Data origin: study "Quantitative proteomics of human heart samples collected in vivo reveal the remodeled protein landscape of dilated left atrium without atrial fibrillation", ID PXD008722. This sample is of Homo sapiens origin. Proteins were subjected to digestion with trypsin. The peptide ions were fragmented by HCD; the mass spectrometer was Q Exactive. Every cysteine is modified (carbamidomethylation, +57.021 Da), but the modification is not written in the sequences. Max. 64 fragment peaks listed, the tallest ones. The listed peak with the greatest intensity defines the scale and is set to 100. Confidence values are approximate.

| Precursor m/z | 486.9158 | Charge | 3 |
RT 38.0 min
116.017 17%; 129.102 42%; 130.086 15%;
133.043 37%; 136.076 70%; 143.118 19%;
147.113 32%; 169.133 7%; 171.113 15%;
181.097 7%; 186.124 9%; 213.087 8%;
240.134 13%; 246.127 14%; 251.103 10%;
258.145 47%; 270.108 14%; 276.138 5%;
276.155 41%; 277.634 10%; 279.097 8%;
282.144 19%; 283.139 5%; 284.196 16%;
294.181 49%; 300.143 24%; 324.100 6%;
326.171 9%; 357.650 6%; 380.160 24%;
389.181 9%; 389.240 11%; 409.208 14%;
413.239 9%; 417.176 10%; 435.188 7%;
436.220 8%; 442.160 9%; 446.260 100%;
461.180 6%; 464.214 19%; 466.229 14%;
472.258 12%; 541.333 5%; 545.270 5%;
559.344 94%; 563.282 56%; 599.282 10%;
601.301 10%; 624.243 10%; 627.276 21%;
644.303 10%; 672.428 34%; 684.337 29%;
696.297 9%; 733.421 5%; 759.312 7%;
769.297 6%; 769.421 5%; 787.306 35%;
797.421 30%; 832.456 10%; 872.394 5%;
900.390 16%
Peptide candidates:
#1 GKDYYCILGIEK (prob. 99%)
PTMs: only the fixed ones
Formula: C66H103N15O20S
Theoretical neutral mass: 1457.7225 Da
Error: +2.1 ppm
Matched intensity: 62%
Cleavages seen: 9 of 11
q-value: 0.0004
Protein: DnaJ homolog subfamily B member 4 (DNAJB4, Q9UDY4)
Protein's organism: Homo sapiens
Neutral mass: 1457.726 Da
Residues whose order the peaks leave open: G1-K2, D3-Y4
Interpreted peaks: 147.113 is y1 | 276.155 is y2 | 389.240 is y3 | 446.260 is y4 | 559.344 is y5 | 672.428 is y6 | 832.456 is y7 | 186.124 is b2 | 464.214 is b4 | 627.276 is b5 | 787.306 is b6 | 900.390 is b7 | 129.102 is y1-H2O | 130.086 is y1-NH3 | 258.145 is y2-H2O | 541.333 is y5-H2O | 283.139 is b3-H2O | 769.297 is b6-H2O | 436.220 is a4 | 599.282 is a5 | 759.312 is a6 | 872.394 is a7 | 143.118 is internal LG-CO | 171.113 is internal LG | 251.103 is internal DY-CO | 279.097 is internal DY | 284.196 is internal ILG | 324.100 is internal YC | 413.239 is internal LGIE | 442.160 is internal DYY | 133.043 is Imm-C(cam) | 136.076 is Imm-Y